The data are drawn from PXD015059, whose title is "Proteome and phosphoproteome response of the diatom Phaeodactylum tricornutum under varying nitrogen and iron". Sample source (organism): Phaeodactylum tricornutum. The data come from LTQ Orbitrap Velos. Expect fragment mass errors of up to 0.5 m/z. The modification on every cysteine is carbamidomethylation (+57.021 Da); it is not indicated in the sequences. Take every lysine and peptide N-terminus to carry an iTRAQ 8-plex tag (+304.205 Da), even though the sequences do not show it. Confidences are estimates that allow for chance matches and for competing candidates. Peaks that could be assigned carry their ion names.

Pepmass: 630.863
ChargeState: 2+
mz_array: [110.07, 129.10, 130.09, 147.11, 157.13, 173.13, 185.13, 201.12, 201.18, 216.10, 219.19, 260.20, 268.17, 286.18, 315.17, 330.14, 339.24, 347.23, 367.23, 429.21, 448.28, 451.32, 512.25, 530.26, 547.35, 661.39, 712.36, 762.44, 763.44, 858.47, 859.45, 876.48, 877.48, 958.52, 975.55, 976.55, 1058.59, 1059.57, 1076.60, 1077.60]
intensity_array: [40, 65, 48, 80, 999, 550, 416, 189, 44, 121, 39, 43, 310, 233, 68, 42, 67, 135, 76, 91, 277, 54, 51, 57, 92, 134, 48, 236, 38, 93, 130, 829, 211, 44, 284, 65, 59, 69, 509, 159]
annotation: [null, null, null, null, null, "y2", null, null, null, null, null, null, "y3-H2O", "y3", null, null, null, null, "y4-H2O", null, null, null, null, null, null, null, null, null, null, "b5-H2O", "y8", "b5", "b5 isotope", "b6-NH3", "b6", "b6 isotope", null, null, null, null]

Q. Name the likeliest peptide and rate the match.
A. PLDVFVP(ox)GP, probability 0.90 or PLDVFVPGP(ox), probability 0.05
The peaks do not settle the modification site.

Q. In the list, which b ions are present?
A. b5 and b6.

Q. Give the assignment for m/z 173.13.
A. Identity of m/z 173.13: y2 - the last 2 residues (GP), charge 1+.

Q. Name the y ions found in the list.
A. y2, y3 and y8.